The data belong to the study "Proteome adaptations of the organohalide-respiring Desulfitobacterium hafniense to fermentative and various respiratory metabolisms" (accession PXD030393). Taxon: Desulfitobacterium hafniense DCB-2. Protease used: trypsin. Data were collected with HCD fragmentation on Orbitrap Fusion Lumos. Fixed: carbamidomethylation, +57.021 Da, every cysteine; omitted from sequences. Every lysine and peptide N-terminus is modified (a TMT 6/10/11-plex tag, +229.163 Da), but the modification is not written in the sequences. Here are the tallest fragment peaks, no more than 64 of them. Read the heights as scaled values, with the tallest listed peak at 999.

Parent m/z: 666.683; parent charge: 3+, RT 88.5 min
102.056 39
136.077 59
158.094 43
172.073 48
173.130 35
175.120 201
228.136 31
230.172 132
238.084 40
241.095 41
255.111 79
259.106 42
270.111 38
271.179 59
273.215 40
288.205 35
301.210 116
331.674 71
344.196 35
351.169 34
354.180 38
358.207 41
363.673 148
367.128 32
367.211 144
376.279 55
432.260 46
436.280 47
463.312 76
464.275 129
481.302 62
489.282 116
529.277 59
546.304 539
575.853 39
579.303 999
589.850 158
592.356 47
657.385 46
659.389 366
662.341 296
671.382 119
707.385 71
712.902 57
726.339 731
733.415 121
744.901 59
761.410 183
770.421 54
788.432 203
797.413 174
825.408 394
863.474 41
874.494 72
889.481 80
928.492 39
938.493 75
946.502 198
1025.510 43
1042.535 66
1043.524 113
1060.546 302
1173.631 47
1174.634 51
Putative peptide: AYDM[Oxidation]VLNGTELGGGSIR
Posterior probability: 0.99
PTMs: oxidation on M4
Calculated mass: 1997.0091 Da
Explained intensity: 78%
Backbone bonds with an ion: 15 of 16
Source protein: Aspartate--tRNA(Asp/Asn) ligase (aspS, B8FQR6)
Observed mass: 1997.027 Da
What each peak is:
ion	m/z
E immonium	102.056
Y immonium	136.077
y1-17	158.094
internal NG	172.073
y1	175.120
internal LN	228.136
tag ion	230.172
internal GGGS	259.106
y2-17	271.179
a1	273.215
y2	288.205
b1	301.210
y4	432.260
a2	436.280
b2	464.275
y5	489.282
y6-17	529.277
y6	546.304
b3	579.303
y7	659.389
b4-64	662.341
b4	726.339
b5-64	761.410
y8-18	770.421
y8	788.432
a5	797.413
b5	825.408
b6-64	874.494
y9	889.481
y10-18	928.492
b6	938.493
y10	946.502
y11-18	1042.535
y11-17	1043.524
y11	1060.546
y12	1173.631
y12+i	1174.634